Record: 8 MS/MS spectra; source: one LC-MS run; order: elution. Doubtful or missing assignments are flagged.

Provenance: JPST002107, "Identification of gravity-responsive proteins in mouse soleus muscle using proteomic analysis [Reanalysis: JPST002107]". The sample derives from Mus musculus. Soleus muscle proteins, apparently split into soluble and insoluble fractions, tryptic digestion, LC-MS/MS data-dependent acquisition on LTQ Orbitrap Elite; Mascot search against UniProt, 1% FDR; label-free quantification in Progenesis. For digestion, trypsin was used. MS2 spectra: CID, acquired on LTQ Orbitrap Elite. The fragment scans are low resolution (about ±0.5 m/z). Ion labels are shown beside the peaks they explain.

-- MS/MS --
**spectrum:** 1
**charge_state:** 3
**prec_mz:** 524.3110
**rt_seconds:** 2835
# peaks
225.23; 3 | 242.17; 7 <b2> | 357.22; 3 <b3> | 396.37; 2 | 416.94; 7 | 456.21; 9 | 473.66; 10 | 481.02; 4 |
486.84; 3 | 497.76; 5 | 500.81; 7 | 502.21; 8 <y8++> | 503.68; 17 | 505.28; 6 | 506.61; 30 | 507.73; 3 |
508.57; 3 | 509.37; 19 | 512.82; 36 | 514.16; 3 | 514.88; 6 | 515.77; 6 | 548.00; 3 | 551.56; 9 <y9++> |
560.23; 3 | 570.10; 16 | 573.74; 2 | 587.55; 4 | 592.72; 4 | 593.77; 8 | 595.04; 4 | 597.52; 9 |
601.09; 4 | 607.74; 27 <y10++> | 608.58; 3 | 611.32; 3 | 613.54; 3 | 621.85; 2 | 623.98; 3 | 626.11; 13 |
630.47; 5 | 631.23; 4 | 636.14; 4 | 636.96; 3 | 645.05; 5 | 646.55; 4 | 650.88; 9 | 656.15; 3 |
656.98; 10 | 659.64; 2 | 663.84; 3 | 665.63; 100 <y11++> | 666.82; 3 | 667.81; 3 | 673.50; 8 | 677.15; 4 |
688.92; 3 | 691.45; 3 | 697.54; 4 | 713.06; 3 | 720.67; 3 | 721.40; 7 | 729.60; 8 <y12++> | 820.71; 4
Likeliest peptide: LQDLVDKLQSK[Carbamidomethyl]VK
How sure: 0.50
Other possibilities: LQDLVDK[Carbamidomethyl]LQSKVK, 0.10
These differ only in where the modification sits.
Measured neutral mass: 1569.911 Da

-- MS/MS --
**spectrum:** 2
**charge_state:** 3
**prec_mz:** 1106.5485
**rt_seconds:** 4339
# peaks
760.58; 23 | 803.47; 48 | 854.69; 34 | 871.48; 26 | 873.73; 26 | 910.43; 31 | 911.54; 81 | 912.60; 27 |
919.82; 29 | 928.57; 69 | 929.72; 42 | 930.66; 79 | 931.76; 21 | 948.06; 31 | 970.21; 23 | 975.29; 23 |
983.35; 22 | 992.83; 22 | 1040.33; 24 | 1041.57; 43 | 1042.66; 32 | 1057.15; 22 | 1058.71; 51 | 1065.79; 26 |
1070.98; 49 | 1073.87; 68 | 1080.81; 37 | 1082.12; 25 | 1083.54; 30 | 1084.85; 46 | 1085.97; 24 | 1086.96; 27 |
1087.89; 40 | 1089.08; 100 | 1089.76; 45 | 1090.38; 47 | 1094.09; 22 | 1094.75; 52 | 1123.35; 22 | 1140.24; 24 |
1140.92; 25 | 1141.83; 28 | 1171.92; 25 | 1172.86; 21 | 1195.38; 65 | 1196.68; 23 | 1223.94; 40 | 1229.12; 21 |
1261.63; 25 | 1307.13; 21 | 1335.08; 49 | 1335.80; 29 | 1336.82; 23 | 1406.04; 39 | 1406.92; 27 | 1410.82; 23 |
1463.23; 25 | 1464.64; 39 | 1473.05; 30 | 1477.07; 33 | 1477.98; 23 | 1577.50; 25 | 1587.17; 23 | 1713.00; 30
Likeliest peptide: none found
Measured neutral mass: 3316.624 Da

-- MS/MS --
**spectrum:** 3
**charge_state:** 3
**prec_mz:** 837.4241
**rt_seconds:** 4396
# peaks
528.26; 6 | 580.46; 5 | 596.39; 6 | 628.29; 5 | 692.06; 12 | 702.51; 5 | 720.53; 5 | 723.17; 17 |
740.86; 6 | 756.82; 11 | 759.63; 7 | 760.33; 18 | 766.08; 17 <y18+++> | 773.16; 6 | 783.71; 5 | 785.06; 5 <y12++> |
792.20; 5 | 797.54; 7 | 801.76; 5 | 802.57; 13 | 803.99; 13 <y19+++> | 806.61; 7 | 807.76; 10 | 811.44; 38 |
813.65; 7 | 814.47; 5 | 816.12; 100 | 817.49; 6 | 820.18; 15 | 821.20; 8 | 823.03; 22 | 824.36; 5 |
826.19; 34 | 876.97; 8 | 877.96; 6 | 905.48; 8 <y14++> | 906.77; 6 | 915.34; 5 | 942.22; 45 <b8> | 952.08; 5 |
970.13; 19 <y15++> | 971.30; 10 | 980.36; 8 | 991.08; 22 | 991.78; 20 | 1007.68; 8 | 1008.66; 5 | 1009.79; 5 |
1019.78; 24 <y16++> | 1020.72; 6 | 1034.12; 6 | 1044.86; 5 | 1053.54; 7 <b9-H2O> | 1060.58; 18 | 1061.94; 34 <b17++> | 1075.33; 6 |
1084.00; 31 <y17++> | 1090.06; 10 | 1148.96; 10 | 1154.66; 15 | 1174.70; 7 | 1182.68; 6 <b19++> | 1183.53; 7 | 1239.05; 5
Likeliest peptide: TNEKVELQELND[Carbamidomethyl]RFANYIEK
How sure: 0.25
Other possibilities: TNEKVELQELNDRFANYIE[Carbamidomethyl]K, 0.20; TNEKVELQE[Carbamidomethyl]LNDRFANYIEK, 0.10
These differ only in where the modification sits.
Measured neutral mass: 2509.250 Da

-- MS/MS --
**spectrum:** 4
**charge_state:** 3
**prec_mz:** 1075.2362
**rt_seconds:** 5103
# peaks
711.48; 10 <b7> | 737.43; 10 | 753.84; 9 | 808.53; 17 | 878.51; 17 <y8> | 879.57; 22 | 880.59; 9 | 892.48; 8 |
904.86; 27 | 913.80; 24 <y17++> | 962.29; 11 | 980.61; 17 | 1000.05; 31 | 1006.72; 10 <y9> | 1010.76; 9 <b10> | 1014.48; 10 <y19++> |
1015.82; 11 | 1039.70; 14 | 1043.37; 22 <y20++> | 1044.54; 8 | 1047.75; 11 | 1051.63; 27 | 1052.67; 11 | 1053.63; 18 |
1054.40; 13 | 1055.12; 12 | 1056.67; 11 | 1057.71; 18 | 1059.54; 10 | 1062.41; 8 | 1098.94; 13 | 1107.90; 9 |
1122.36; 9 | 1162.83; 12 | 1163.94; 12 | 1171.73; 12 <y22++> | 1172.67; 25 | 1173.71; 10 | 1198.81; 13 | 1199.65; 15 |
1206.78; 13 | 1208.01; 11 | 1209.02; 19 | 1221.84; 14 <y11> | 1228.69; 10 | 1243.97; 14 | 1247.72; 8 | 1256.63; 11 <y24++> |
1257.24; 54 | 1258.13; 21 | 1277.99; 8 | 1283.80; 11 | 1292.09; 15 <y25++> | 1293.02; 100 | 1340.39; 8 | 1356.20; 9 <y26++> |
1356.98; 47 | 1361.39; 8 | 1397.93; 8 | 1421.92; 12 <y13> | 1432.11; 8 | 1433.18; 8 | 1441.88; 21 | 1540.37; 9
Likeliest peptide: IIDAVKAGLEQGSDAGYLAESQKFGELALTK selected as M+1
How sure: 0.75
Other possibilities: IIDAVKAGLEQ[Deamidated]GSDAGYLAESQKFGELALTK, 0.10
Source protein: Trifunctional enzyme subunit alpha, mitochondrial (Hadha, Q8BMS1) | Measured neutral mass: 3222.687 Da (M+1 peak)

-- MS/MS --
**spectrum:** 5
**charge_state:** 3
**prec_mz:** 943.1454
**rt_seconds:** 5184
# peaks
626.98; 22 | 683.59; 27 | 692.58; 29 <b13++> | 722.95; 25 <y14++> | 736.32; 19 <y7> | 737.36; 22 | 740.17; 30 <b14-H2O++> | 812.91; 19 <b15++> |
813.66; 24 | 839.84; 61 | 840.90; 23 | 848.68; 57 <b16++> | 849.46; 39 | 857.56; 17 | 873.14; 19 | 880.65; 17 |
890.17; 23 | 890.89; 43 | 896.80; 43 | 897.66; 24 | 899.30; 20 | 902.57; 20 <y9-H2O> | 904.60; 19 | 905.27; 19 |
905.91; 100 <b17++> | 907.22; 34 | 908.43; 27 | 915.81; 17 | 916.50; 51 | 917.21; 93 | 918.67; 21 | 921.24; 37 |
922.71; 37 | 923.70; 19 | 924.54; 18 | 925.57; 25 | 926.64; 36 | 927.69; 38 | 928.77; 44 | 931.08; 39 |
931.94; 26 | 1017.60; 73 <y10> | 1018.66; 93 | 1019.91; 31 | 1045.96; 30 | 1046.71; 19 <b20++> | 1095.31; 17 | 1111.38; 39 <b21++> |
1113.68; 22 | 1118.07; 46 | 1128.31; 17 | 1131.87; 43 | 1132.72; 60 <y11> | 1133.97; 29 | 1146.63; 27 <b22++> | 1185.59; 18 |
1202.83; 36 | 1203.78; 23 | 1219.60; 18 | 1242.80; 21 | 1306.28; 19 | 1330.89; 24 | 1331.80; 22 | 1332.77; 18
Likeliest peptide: DQTPGKGTLEDQIIQAN[Deamidated]PALEAFGNAK
How sure: 0.45
Other possibilities: DQTPGKGTLEDQIIQANPALEAFGNAK selected as M+1, 0.15; DQ[Deamidated]TPGKGTLEDQIIQANPALEAFGNAK, 0.10; DQTPGKGTLEDQIIQ[Deamidated]ANPALEAFGNAK, 0.10
Measured neutral mass: 2826.414 Da

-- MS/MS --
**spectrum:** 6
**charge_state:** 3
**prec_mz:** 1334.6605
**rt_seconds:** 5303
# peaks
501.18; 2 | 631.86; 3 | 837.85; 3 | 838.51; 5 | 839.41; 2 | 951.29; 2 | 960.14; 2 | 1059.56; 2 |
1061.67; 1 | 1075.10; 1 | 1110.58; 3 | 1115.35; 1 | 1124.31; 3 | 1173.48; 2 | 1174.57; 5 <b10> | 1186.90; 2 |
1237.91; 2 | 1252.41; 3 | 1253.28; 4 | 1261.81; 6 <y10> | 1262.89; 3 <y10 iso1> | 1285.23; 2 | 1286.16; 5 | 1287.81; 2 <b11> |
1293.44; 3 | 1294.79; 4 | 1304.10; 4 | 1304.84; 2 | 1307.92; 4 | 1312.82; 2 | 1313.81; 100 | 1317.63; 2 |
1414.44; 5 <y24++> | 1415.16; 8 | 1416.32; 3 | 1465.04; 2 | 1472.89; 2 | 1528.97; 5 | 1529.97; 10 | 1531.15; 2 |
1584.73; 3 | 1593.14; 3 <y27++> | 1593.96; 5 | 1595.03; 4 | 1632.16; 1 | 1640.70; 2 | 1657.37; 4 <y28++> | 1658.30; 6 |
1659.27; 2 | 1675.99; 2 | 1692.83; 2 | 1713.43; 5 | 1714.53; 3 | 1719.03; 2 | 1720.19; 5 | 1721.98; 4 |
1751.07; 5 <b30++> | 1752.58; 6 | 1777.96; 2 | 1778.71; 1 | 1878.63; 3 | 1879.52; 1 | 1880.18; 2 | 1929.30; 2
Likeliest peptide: M[Oxidation]VSLLQEKNDLQLQVQAEQDNLADAEERC[Carbamidomethyl]DQLIK selected as M+1
How sure: 0.55
Other possibilities: M[Oxidation]VSLLQEKNDLQLQVQAEQDN[Deamidated]LADAEERC[Carbamidomethyl]DQLIK, 0.20
Measured neutral mass: 4000.960 Da (M+1 peak)

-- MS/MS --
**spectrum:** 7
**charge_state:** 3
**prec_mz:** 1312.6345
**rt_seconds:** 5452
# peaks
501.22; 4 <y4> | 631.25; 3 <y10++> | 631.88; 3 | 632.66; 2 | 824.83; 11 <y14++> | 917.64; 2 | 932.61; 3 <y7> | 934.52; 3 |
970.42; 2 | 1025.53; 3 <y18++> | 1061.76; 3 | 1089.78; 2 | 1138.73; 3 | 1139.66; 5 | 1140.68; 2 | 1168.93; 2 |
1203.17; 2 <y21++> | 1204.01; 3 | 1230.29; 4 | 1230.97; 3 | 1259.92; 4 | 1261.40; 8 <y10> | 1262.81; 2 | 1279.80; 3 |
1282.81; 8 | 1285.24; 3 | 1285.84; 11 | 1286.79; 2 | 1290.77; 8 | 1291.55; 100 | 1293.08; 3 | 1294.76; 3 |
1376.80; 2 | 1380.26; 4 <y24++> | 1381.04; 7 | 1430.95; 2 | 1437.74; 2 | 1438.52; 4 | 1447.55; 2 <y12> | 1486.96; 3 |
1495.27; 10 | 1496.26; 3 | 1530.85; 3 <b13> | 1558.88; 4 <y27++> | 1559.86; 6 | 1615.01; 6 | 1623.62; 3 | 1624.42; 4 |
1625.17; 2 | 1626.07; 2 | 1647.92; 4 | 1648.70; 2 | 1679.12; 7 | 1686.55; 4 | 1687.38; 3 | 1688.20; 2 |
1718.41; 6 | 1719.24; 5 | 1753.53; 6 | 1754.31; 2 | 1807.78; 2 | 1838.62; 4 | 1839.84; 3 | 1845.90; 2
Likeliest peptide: M[Oxidation]VALMQEKNDLQLQVQSEADSLADAEERC[Carbamidomethyl]DQLIK selected as M+1
How sure: 0.75
Other possibilities: M[Oxidation]VALMQEKN[Deamidated]DLQLQVQSEADSLADAEERC[Carbamidomethyl]DQLIK, 0.10
Source protein: Myosin-1 (Myh1, Q5SX40) | Measured neutral mass: 3934.882 Da (M+1 peak)

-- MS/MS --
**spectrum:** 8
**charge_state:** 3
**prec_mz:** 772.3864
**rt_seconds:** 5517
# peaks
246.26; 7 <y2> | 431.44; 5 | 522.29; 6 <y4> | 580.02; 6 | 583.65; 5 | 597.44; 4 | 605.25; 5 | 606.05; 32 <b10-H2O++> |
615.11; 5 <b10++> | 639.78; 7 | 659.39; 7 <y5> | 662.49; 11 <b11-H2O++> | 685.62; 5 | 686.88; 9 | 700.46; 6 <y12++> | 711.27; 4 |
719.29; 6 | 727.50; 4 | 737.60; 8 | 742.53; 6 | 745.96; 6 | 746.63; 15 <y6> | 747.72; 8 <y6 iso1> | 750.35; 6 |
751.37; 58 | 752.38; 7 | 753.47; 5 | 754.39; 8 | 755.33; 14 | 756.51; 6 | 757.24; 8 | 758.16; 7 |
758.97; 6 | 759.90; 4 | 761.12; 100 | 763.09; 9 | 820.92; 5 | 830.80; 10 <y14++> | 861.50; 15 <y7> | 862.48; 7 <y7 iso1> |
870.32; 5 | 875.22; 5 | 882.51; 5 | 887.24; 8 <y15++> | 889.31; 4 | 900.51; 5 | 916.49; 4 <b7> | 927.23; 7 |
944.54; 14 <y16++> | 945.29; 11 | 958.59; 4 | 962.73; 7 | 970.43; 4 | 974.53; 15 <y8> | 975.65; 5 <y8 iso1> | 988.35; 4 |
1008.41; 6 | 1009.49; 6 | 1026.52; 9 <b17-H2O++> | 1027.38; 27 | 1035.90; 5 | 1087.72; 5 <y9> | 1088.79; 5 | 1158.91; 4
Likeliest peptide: [Carbamidomethyl]-QNKDLMELQALIDSHFEAR
How sure: 0.60
Other possibilities: QNK[Carbamidomethyl]DLMELQALIDSHFEAR, 0.10
These differ only in where the modification sits.
Measured neutral mass: 2314.137 Da